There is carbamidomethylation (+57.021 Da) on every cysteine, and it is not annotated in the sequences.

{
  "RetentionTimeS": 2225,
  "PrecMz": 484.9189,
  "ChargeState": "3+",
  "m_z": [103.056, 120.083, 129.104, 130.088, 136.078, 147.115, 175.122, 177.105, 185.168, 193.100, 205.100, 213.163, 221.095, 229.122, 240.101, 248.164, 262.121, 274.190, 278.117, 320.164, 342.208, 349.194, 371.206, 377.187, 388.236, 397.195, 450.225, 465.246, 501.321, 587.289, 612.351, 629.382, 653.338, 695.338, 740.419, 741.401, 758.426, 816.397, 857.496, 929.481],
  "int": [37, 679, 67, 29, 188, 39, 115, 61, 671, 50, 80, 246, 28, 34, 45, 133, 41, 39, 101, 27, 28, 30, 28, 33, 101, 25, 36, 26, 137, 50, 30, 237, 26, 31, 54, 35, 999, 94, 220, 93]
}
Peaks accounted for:
mz,ion
147.115,y1
248.164,y2
450.225,y4
587.289,y5
816.397,y7
929.481,y8
465.246,y8++
653.338,y12++
205.100,b2
262.121,b3
129.104,y1-H2O
130.088,y1-NH3
177.105,a2
278.117,GGY internal
320.164,GYV internal
377.187,GGYV internal
120.083,imm(F)
136.078,imm(Y)
Interpretation: FGGYVLTQHSDTK
Assignment confidence: 90%
Calculated monoisotopic mass: 1451.7045 Da | Mass error: +20.9 ppm | Share of listed intensity explained: 36% | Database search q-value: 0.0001 | Species: Brochothrix thermosphacta
Further peaks fit a co-eluting peptide: IVEQLNVR, 2+, precursor 485.80. Ions: y1 175.122, b2 213.163, y2 274.190, b3 342.208, y3 388.236, y4 501.321, y5 629.382, y6 758.426, y7 857.496

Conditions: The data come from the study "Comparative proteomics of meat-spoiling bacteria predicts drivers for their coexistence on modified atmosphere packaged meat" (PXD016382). Recorded for this sample: material: bacterial cells; medium: meat simulation medium; time: exponential growth phase. Proteins were cut into peptides with trypsin. Fragmentation was carried out by HCD, with Q Exactive HF-X as the instrument.